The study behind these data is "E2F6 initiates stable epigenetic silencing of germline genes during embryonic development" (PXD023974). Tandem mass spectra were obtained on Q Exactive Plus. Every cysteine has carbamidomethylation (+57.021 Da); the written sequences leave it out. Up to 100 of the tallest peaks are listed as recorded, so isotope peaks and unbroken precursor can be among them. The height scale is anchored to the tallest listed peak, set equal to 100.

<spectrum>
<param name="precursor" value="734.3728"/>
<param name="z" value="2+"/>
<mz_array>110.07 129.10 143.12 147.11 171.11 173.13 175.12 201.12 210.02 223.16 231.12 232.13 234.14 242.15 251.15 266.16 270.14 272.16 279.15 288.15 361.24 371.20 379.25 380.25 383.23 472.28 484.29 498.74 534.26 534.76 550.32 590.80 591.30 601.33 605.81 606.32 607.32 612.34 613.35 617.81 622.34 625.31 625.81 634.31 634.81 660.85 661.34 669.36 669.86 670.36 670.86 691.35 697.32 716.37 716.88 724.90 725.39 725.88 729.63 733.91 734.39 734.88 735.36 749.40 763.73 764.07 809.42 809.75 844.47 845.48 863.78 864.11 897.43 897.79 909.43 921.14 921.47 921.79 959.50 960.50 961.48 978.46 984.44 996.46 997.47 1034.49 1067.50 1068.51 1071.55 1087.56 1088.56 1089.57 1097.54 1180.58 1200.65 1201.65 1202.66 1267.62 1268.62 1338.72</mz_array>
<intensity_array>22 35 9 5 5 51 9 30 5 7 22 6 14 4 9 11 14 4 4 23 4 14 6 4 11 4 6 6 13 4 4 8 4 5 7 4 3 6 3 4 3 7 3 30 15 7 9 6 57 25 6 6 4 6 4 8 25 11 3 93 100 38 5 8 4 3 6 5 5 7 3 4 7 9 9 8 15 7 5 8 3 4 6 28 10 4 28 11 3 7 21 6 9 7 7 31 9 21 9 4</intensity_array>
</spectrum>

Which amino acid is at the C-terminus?
Lysine (K)

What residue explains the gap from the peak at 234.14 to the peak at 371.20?
The peaks are 137.06 apart, matching histidine (H) with residue mass 137.06.

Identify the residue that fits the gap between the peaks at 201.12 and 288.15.
Measured gap 87.03 versus residue mass 87.03: a match to serine (S).

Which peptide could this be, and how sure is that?
- SISLASCHQLHSK - 99%

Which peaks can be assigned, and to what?
110.07: immonium H
129.10: y1-18
147.11: y1
173.13: a2
201.12: b2
223.16: internal LH-28
234.14: y2
242.15: internal QL
251.15: internal LH
270.14: b3-18
272.16: internal SLA
288.15: b3
371.20: y3
383.23: b4-18
472.28: b5
484.29: y4
498.74: y8^2+
534.26: y9^2+
534.76: y9^2+ M+1
590.80: y10^2+
591.30: y10^2+ M+1
612.34: y5
613.35: y5 M+1
617.81: b11^2+
625.31: y11-18^2+
625.81: y11-18^2+ M+1
634.31: y11^2+
634.81: y11^2+ M+1
749.40: y6
909.43: y7
978.46: y8-18
996.46: y8
997.47: y8 M+1
1067.50: y9
1068.51: y9 M+1
1097.54: b10
1180.58: y10
1267.62: y11
1268.62: y11 M+1

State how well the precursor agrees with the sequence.
Using the theoretical m/z of 734.3723, one obtains an error of +0.7 ppm.